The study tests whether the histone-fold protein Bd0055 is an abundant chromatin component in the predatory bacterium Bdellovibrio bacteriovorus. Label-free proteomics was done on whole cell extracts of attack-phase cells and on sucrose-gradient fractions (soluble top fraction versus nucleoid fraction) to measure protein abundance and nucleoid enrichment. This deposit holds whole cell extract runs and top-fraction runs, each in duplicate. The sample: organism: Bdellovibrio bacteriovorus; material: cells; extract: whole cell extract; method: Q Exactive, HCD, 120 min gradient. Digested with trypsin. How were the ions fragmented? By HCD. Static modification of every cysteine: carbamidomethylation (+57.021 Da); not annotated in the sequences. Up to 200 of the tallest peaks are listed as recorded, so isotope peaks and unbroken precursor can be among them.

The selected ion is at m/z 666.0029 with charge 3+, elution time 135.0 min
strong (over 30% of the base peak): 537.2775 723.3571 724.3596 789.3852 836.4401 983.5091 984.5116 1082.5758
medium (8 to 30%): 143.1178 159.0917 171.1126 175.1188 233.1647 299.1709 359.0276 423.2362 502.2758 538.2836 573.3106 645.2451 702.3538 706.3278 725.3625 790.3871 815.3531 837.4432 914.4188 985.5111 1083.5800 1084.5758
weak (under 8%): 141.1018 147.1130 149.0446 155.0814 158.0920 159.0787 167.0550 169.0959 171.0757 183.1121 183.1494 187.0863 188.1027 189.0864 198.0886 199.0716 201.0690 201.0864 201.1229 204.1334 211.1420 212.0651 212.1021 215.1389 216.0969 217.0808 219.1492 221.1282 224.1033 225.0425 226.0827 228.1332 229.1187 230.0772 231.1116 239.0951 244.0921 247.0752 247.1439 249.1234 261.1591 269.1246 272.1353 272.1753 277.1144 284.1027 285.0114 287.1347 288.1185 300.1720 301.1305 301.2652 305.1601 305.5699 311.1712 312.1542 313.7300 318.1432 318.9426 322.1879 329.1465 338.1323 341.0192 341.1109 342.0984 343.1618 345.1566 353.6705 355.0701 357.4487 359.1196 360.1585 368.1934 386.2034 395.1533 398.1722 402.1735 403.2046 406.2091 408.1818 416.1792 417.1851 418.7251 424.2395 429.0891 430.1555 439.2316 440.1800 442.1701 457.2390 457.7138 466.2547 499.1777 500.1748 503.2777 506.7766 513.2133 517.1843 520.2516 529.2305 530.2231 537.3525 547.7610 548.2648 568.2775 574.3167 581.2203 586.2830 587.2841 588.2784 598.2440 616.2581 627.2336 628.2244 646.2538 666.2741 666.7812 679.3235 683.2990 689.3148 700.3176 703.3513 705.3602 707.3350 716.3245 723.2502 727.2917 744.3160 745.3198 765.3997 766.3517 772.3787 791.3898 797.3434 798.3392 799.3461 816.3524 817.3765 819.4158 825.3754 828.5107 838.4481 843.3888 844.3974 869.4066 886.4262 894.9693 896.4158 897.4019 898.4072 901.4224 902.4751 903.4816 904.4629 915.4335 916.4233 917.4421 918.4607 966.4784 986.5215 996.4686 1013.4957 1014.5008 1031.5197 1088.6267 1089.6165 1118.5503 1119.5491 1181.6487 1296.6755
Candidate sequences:
1) AVQSAENDVVFIWNTFR (99%)
Mods: none
Molecular formula: C91H134N24O27
Theoretical neutral mass: 1994.9850 Da
Precursor error: +0.9 ppm
Explained intensity: 68%
Cleavages seen: 15 of 16
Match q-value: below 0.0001
Interpreted peaks: 175.1188 y1 | 322.1879 y2 | 423.2362 y3 | 537.2775 y4 | 723.3571 y5 | 836.4401 y6 | 418.7251 y6²⁺ | 983.5091 y7 | 1082.5758 y8 | 1181.6487 y9 | 1296.6755 y10 | 171.1126 b2 | 299.1709 b3 | 386.2034 b4 | 457.2390 b5 | 586.2830 b6 | 815.3531 b8 | 914.4188 b9 | 1013.4957 b10 | 158.0920 y1-NH3 | 305.1601 y2-NH3 | 406.2091 y3-NH3 | 520.2516 y4-NH3 | 706.3278 y5-NH3 | 353.6705 y5-NH3²⁺ | 819.4158 y6-NH3 | 966.4784 y7-NH3 | 368.1934 b4-H2O | 439.2316 b5-H2O | 568.2775 b6-H2O | 683.2990 b7-NH3 | 797.3434 b8-H2O | 896.4158 b9-H2O | 897.4019 b9-NH3 | 996.4686 b10-NH3 | 143.1178 a2 | 886.4262 a9 | 188.1027 internal QS-CO | 198.0886 internal QS-H2O | 201.0864 internal AE | 216.0969 internal QS | 219.1492 internal VF-CO | 221.1282 internal TF-CO | 226.0827 internal EN-H2O | 228.1332 internal VQ | 230.0772 internal ND | 231.1116 internal TF-H2O | 233.1647 internal FI-CO | 244.0921 internal EN | 247.1439 internal VF | 249.1234 internal TF | 261.1591 internal FI | 269.1246 internal QSA-H2O | 272.1753 internal IW-CO | 287.1347 internal QSA | 288.1185 internal SAE | 300.1720 internal IW | 301.1305 internal WN | 329.1465 internal NDV | 341.1109 internal END-H2O | 359.1196 internal END | 416.1792 internal QSAE | 430.1555 internal AEND | 159.0917 imm W | 424.2395 y3 iso1 | 538.2836 y4 iso1 | 587.2841 b6 iso1 | 707.3350 y5-NH3 iso1 | 724.3596 y5 iso1 | 725.3625 y5 iso2 | 816.3524 b8 iso1 | 837.4432 y6 iso1 | 838.4481 y6 iso2 | 898.4072 b9-NH3 iso1 | 984.5116 y7 iso1 | 985.5111 y7 iso2 | 986.5215 y7 iso3 | 1014.5008 b10 iso1 | 1083.5800 y8 iso1 | 1084.5758 y8 iso2